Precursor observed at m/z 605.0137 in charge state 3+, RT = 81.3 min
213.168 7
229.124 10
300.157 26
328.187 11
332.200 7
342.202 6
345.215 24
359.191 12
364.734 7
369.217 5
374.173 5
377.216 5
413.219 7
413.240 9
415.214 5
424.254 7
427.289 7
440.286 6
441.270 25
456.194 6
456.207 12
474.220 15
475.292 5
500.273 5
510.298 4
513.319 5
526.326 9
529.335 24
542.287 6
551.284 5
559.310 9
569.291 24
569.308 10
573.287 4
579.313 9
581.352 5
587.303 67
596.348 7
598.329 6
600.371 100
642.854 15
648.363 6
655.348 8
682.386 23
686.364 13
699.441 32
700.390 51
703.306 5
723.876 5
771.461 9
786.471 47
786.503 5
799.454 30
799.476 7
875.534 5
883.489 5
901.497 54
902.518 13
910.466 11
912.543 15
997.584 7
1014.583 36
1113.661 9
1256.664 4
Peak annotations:
- 600.371: y6
- 587.303: b6
- 901.497: y9
- 700.390: b7
- 786.471: y8
- 1014.583: y10
- 699.441: y7
- 799.454: b8
- 300.157: AID internal
- 441.270: y4-NH3
- 569.291: b6-H2O
- 529.335: y5
- 345.215: y3
- 682.386: b7-H2O
- 474.220: b5
- 912.543: b9
- 456.207: b5-H2O
- 359.191: b4
- 328.187: y3-NH3
- 413.240: AIDI internal
- 559.310: a6
- 771.461: a8
- 1113.661: y11
- 342.202: IDI internal
- 440.286: y4-H2O
- 883.489: y9-H2O
Best candidate: SSAIDIIVIDSVAALTPK
Confidence: very strong, 99%
Next best: n/a
Theoretical neutral mass: 1812.0244 Da
Observed mass: 1812.019 Da
Residues whose order the peaks leave open: S1-I4, A14-L15, T16-K18

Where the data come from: Enzyme: trypsin. Recorded on timsTOF Pro.